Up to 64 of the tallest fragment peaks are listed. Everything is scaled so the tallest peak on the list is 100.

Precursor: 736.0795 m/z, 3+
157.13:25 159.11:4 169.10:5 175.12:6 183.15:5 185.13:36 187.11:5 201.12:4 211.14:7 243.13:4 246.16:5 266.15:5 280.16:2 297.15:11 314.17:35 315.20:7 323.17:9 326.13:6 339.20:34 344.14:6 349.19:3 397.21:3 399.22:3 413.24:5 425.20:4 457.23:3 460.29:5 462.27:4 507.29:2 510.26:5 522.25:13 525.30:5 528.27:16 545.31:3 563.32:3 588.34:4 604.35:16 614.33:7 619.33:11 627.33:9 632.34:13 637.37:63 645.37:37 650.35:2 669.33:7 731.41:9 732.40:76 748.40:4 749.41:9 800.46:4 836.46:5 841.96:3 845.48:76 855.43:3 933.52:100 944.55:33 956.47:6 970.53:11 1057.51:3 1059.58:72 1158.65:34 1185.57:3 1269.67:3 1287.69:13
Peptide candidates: {"SVPLQPPAPVTSVPAQPPQPAK": 0.90}
Monoisotopic mass: 2205.2158 Da; Precursor error: +0.4 ppm; Matched intensity: 31%; Backbone bonds with an ion: 6 of 21; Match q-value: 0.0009; Protein match: Uncharacterized protein (SMACR_03470, A0A8S8ZVP4); Protein positions: 1352-1373; Observed mass: 2205.217 Da
Fragment ions: y9 = 933.52, y6 = 637.37, internal PLQ = 339.20, b6-H2O = 604.35, internal PAQ = 297.15, internal QPP = 323.17, y3 = 315.20, b2-H2O = 169.10, y8 = 836.46, b5 = 525.30, b3-H2O = 266.15, b2 = 187.11, y7-NH3 = 748.40, y2-NH3 = 201.12, internal PPAPV = 462.27, a2 = 159.11, internal PPAPVT = 563.32, b5-H2O = 507.29

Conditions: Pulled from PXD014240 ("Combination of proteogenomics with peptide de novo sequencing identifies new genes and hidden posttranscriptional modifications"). Sample from Sordaria macrospora. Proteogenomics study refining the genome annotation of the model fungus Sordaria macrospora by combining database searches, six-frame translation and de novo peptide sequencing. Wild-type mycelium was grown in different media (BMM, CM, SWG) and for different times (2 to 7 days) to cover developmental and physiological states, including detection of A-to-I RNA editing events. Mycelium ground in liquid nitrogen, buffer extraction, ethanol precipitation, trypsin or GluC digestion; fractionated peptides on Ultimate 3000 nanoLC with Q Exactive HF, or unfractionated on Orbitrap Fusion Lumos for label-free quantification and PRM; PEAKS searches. The protein sample was treated with trypsin for digestion.